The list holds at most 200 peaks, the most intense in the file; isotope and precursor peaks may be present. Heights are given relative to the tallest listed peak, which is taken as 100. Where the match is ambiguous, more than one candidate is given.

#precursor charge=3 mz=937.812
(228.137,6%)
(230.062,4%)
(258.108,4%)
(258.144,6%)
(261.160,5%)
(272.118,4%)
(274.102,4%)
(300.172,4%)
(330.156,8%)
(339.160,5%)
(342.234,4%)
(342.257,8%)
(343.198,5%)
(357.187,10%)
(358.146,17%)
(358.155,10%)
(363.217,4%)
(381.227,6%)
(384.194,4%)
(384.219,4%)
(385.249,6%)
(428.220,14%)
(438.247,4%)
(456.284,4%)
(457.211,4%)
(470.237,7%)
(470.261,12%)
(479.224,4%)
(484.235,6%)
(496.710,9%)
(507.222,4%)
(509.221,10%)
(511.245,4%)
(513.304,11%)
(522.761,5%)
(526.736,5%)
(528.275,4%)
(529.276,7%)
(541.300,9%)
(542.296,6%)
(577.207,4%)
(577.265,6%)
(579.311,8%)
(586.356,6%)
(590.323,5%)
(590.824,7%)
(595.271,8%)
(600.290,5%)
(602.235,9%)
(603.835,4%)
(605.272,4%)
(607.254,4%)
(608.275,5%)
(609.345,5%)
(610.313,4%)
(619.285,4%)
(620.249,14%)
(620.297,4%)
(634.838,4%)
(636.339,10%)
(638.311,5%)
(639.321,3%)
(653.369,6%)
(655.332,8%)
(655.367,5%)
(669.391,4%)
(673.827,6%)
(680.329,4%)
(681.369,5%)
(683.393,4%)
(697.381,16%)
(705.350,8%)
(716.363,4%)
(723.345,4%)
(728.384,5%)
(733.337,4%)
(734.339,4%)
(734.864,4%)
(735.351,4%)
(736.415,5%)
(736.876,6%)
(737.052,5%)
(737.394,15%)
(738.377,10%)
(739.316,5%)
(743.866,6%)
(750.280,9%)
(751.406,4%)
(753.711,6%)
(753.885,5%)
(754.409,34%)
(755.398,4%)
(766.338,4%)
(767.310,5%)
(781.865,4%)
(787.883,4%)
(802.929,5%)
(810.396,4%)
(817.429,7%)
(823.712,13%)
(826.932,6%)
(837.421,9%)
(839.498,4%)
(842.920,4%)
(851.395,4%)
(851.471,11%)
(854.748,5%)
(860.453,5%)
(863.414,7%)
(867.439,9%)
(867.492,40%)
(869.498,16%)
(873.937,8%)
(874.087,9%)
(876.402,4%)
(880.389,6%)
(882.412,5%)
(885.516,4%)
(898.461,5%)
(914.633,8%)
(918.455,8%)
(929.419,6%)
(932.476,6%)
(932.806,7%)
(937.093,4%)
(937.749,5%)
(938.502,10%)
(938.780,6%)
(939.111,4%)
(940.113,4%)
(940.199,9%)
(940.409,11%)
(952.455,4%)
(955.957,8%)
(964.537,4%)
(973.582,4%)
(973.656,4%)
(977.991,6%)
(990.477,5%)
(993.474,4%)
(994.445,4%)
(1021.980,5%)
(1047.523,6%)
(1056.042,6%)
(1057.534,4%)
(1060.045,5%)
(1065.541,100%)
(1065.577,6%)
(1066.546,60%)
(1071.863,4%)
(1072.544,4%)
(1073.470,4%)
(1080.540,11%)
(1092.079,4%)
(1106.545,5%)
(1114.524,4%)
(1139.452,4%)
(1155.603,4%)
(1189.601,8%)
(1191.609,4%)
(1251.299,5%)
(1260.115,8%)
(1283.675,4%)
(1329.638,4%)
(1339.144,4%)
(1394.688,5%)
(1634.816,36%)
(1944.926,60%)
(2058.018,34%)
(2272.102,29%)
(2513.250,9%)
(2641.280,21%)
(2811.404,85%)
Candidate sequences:
1) AVGAELNVLPFC(cam)SQFIPMEVIDHPK: very likely, 90%
Modified residues: carbamidomethylation on C12
Chemical formula: C128H199N31O36S2
Calculated mass: 2810.4135 Da
Explained intensity: 39%
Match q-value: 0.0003
Precursor neutral mass: 2810.414 Da
Assigned peaks: 1065.541: y9, 2811.404: precursor, 1944.926: y16, 1066.546: y9 iso1, 867.492: b9, 2058.018: y17, 754.409: b8, 2641.280: y23, 358.146: PME internal, 737.394: b8-NH3, 620.249: PFC(cam)SQ internal, 428.220: b5, 513.304: a6, 2513.250: y21, 541.300: b6, 655.332: b7, 1047.523: y9-H2O, 381.227: y3, 228.137: b3, 609.345: y5, 638.311: b7-NH3, 258.108: GAE internal, 479.224: y4-NH3, 457.211: PMEV internal, 839.498: a9, 964.537: b10

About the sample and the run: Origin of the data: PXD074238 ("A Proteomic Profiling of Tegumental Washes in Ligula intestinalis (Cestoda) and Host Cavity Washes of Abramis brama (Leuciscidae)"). Experimental condition: extract: PBS wash with protease inhibitors. Protein cleavage by trypsin. Mass spectrometer: timsTOF Pro.